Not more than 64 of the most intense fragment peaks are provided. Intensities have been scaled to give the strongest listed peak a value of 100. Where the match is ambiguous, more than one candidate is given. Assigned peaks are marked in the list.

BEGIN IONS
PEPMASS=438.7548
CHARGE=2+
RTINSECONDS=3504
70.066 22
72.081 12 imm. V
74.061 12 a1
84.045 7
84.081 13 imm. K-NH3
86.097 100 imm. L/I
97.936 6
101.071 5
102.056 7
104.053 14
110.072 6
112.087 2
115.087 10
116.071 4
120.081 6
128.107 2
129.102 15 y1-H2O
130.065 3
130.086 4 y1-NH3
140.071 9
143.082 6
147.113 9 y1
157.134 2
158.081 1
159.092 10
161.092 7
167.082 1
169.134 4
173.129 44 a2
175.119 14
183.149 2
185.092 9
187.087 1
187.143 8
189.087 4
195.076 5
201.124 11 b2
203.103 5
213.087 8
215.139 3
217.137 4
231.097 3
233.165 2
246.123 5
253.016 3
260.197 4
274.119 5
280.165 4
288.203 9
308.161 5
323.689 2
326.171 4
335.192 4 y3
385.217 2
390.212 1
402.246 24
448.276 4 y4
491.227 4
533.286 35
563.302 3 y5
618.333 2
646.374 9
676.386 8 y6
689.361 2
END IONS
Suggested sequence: TVLDISTK - firm
Mods: none
Explained intensity: 43%
Bond coverage: 5 of 7
Protein: Fibrillar collagen NC1 domain-containing protein (NEMVEDRAFT_v1g80945, A7RG67)
Position in protein: 593-600
Protein's organism: Nematostella vectensis
Residues the ladder does not order: T1-V2, S6-T7

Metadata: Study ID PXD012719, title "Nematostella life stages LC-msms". The biological source of the sample is Nematostella vectensis. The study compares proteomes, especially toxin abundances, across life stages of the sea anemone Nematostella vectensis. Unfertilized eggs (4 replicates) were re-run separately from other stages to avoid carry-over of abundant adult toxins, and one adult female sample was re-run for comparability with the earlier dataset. Proteins were digested with trypsin. These are HCD spectra acquired on Q Exactive.